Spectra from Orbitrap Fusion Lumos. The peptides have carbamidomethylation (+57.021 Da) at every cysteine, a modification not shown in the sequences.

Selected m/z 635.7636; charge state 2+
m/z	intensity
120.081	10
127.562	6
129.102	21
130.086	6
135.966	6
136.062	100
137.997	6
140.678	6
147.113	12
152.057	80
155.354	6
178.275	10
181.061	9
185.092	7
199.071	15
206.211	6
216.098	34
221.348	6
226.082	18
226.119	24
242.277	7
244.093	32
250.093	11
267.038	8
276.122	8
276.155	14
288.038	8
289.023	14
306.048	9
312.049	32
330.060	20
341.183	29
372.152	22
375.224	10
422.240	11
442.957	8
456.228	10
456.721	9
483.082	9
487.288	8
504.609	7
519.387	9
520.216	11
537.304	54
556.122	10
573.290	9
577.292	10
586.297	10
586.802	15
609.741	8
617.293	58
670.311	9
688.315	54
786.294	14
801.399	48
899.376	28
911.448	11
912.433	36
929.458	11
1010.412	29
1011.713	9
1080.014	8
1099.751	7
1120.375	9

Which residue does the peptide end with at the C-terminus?
K, lysine.

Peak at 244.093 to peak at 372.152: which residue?
The residue matching the gap of 128.059 is glutamine (Q), residue mass 128.059.

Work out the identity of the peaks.
* 147.113 = y1
* 276.155 = y2
* 375.224 = y3
* 786.294 = y6
* 899.376 = y7
* 244.093 = b2
* 372.152 = b3
* 129.102 = y1-H2O
* 130.086 = y1-NH3
* 573.290 = y5-H3PO4
* 688.315 = y6-H3PO4
* 801.399 = y7-H3PO4
* 929.458 = y8-H3PO4
* 1010.412 = y8-NH3
* 226.082 = b2-H2O
* 216.098 = a2

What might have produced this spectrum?
NEQLDS(+79.97)EVEK [99%]